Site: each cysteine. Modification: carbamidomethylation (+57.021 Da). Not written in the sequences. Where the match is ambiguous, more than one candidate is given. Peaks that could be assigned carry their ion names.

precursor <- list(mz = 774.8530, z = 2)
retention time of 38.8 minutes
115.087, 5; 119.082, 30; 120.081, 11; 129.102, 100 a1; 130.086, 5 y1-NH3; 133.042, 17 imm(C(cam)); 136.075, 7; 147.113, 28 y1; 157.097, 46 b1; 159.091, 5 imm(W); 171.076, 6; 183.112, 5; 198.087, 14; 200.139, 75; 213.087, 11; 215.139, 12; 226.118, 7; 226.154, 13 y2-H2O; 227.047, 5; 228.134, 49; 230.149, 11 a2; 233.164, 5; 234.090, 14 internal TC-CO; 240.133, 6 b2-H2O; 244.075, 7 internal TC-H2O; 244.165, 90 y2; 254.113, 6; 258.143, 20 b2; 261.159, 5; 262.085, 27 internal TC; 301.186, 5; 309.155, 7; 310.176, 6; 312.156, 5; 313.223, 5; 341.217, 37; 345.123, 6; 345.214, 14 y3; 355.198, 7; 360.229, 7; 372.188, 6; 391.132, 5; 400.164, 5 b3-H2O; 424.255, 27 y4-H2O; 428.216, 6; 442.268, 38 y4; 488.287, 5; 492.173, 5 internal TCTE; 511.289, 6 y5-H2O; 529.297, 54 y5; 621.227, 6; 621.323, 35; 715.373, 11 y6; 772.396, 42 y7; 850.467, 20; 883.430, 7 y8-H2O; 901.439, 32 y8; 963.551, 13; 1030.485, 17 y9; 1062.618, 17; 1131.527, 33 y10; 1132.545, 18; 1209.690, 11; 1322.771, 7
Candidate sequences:
#1 [+43.0058]-ITCTEEGWSPTPK [confident]
Mods: carbamylation on the N-terminus
Calculated monoisotopic mass: 1547.6926 Da
Measured neutral mass: 1547.691 Da

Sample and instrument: The origin of the sample is Homo sapiens. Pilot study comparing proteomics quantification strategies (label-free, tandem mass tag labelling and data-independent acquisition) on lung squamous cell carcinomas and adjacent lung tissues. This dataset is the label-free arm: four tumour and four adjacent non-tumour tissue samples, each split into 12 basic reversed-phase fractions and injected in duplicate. The proteins were cleaved with trypsin. For these spectra the fragmentation method was HCD.